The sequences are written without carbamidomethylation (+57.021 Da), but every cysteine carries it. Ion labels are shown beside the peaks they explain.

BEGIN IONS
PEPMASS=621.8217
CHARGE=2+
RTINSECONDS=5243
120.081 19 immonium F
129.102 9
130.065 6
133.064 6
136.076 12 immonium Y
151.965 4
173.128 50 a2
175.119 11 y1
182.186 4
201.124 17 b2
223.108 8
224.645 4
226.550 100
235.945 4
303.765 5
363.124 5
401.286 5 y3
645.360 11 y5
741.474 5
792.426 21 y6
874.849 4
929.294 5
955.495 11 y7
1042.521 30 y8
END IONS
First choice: SLSYFEDLLR
Match confidence: near certain, 99%
Could also be: -
Modified residues: none | Molecular formula: C57H87N13O18 | Precursor error: -0.3 ppm | Cleavages seen: 6 of 9 | Order not shown by the fragments: S1-L2, E6-D7

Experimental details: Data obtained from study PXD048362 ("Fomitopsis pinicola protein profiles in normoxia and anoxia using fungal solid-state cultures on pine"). The sample derives from Fomitopsis pinicola. Proteins were digested with trypsin. Recorded on Orbitrap Exploris 480.